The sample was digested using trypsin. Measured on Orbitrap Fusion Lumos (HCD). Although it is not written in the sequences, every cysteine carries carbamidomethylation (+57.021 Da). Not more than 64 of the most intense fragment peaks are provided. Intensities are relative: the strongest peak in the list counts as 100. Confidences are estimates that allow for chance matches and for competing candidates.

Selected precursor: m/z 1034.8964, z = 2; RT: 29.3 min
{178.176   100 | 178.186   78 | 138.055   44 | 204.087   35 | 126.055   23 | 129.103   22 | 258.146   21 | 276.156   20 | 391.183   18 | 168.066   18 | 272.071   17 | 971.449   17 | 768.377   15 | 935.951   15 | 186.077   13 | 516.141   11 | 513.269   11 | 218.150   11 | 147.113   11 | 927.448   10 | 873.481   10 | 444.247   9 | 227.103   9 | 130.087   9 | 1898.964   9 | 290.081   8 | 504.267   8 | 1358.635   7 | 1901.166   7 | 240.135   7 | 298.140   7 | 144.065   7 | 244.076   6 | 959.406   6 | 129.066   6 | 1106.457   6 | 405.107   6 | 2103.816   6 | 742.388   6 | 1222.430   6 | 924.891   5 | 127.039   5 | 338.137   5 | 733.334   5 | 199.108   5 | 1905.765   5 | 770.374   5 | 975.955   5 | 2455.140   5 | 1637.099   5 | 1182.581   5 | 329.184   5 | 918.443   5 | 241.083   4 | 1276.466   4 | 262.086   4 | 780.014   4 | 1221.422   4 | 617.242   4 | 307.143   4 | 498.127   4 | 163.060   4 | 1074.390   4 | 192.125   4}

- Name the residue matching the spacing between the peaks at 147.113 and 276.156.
  The observed gap, 129.043, agrees with the residue mass of glutamate (E), 129.043.

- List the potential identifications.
  ECEDADDKEEDNDIDEK 99%

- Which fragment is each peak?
  y1-H2O 129.103, y1-NH3 130.087, y1 147.113, y2-H2O 258.146, a2 262.086, b2-H2O 272.071, y2 276.156, b2 290.081, y3 391.183, y4 504.267, b4-H2O 516.141, y6 733.334, y8-H2O 959.406, y9 1106.457, b10 1221.422, b10+i 1222.430

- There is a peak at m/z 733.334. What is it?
  The ion observed at m/z 733.334 is y6. It represents the last 6 residues (NDIDEK), charge 1+.

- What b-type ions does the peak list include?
  b2 and b10.